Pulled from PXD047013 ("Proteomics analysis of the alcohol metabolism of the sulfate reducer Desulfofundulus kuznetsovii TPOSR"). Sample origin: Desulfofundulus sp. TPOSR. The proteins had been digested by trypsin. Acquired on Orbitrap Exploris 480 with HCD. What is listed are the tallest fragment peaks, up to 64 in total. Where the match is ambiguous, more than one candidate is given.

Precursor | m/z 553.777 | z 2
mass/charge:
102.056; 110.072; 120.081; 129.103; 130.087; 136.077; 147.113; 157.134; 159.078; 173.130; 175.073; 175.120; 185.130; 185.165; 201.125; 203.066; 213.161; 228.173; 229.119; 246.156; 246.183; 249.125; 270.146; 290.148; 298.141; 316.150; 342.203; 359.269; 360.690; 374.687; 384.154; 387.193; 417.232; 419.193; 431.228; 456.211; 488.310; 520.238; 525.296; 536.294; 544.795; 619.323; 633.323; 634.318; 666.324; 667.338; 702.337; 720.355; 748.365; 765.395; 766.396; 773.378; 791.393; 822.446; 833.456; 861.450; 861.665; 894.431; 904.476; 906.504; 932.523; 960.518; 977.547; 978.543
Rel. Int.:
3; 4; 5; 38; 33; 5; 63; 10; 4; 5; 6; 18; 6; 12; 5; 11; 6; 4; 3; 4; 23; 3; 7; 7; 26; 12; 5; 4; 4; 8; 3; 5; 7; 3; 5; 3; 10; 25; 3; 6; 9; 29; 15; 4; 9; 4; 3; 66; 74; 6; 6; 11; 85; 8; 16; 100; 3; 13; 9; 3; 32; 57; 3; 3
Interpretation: DSIASITEDR, strong
Molecular formula: C44H75N13O20 | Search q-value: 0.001 | Protein: L-lactate permease (SAMN02745219_00334, A0A1M6B7A5) | Position in protein: 104-113 | Observed mass: 1105.539 Da
What each peak is:
175.12: y1
290.15: y2
419.19: y3
520.24: y4
633.32: y5
720.36: y6
791.39: y7
904.48: y8
203.07: b2
316.15: b3
387.19: b4
702.34: y6-H2O
773.38: y7-H2O
298.14: b3-H2O
456.21: b5-H2O
175.07: a2
102.06: immonium E
Probable second peptide in the scan: ALRYDELVK (2+), giving y1 147.11, b2 185.13, y2 246.18, y3 359.27, y4 488.31, b5 619.32, b6 748.37, y6 766.40, b7 861.45, b8 960.52